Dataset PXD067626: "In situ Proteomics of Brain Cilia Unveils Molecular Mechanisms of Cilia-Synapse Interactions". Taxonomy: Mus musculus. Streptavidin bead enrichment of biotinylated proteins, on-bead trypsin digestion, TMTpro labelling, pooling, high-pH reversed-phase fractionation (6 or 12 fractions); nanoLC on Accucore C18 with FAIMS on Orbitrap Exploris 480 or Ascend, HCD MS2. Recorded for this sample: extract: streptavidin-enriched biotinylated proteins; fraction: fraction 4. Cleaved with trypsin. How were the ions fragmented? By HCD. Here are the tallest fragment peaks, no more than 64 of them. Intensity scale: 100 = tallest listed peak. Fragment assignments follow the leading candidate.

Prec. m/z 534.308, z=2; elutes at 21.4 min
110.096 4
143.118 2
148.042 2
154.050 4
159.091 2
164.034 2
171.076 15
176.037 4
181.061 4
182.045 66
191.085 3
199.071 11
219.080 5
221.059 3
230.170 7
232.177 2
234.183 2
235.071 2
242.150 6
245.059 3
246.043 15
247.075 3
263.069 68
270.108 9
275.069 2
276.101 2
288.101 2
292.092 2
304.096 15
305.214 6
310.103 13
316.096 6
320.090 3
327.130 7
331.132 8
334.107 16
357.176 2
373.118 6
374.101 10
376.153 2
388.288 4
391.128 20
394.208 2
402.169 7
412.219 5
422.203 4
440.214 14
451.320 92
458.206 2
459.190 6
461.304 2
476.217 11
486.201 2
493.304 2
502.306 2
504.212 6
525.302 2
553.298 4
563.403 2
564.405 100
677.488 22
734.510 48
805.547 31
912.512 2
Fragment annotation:
270.108,b3-CH4SO
305.214,cleaved tag
316.096,b3-H2O
327.130,b4-CH4SO
334.107,b3
373.118,b4-H2O
391.128,b4
440.214,b5-CH4SO
451.320,y1
476.217,a5
486.201,b5-H2O
502.306,precursor-CH4SO^2
504.212,b5
525.302,precursor-H2O^2
553.298,b6-CH4SO
564.405,y2
677.488,y3
734.510,y4
Proposed sequence: (ac)-M(ox)SGGLLK(tmtpro) (prob. 85%); else (ac)-M(ox)GSGLLK(tmtpro) (prob. 5%)
Modifications: acetylation on the N-terminus, oxidation on M1 and a TMTpro tag on K7
Elemental formula: C40[13C]7H83N9[15N]2O14S
Monoisotopic mass: 1066.6017 Da
Intensity explained: 51%
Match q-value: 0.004
Protein: Nuclear cap-binding protein subunit 2 (Ncbp2, Q9CQ49)
Measured neutral mass: 1066.601 Da